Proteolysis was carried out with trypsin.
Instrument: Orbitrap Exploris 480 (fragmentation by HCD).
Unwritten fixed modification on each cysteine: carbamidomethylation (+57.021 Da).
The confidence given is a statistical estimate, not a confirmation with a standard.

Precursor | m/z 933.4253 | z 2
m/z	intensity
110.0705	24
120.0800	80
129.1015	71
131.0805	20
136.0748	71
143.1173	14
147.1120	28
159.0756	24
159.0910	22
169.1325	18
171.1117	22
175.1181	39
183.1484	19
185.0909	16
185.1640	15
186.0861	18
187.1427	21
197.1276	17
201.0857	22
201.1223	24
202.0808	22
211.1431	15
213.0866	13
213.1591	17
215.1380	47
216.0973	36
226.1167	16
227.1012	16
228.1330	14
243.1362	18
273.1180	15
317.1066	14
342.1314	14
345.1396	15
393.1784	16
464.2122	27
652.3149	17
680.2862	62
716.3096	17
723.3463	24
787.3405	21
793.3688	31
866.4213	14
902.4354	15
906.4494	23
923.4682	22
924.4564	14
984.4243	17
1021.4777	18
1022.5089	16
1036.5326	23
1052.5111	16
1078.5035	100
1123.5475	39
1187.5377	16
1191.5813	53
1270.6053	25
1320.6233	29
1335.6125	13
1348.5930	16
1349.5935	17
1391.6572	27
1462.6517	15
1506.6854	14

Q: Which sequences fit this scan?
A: SANSDAEIGDIISEAMDK
Match probability: 0.99

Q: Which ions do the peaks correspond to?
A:
- 129.1015: y1-18
- 131.0805: a2
- 147.1120: y1
- 159.0756: b2
- 273.1180: b3
- 317.1066: internal NSD
- 393.1784: y3
- 464.2122: y4
- 680.2862: y6
- 793.3688: y7
- 906.4494: y8
- 1021.4777: y9
- 1078.5035: y10
- 1191.5813: y11
- 1320.6233: y12
- 1391.6572: y13
- 1506.6854: y14

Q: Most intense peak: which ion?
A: The annotation at m/z 1078.5035 is y10, which stands for the last 10 residues (GDIISEAMDK), charge 1+.

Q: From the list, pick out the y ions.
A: y1, y3, y4, y6, y7, y8, y9, y10, y11, y12, y13 and y14.